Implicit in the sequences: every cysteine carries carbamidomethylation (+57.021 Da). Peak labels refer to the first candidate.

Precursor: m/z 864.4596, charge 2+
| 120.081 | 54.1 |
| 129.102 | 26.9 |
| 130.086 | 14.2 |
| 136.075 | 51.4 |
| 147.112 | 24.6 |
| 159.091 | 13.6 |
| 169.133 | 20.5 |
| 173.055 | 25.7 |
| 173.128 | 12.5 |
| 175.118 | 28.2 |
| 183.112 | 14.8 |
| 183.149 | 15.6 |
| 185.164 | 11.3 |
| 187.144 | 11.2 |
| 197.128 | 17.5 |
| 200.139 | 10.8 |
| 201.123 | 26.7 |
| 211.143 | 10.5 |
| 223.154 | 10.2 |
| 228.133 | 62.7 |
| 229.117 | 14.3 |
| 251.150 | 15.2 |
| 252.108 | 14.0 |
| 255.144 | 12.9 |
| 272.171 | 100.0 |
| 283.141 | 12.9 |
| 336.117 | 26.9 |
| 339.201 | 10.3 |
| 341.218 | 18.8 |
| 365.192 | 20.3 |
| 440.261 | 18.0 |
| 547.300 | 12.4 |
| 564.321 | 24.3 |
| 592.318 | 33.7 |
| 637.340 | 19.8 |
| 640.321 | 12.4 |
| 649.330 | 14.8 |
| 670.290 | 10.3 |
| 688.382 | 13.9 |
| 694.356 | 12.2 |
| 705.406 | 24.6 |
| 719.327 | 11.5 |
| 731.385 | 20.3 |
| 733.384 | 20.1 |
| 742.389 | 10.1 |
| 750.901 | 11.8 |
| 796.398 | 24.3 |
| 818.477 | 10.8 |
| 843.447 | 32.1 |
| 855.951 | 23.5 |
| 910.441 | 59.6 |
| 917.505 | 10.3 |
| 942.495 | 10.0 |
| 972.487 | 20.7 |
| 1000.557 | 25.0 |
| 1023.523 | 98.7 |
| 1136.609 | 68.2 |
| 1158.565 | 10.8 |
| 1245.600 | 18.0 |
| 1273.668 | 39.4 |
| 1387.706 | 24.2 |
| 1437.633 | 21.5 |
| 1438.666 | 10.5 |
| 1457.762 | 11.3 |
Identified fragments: 175.118: y1+ +R | 272.171: y2+ +P | 649.330: y5+ +TFE | 796.398: y6+ +F | 910.441: y7+ +N | 1023.523: y8+ +L | 1136.609: y9+ +L | 1273.668: y10+ +H | 637.340: y10++ | 1387.706: y11+ +N | 694.356: y11++ | 750.901: y12++ +L | 228.133: b2+ +IN | 341.218: b3+ +L | 592.318: b5+ +NH | 705.406: b6+ +L | 255.144: y2-NH3+ | 742.389: y12-NH3++ | 688.382: b6-NH3+ | 200.139: a2+ | 564.321: a5+ | 855.951: precursor-NH3++ | 223.154: HL-CO internal | 251.150: HL internal | 252.108: NH internal | 365.192: LNH internal | 120.081: immonium F
Best match: INLNHLLNFTFEPR - very high, 99%
PTMs: none
Formula: C80H122N22O21
Mass error: -6.3 ppm
Explained intensity: 57%
Bond coverage: 10 of 13
Protein match: E3 ubiquitin-protein ligase RNF10 (RNF10, Q8N5U6)
Residues: 138-151
Species: Homo sapiens
Observed mass: 1726.905 Da
Order not fixed by the main ion series: I1-N2, T10-E12

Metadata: The material is from Homo sapiens. Digested with trypsin. Fragmentation method: HCD.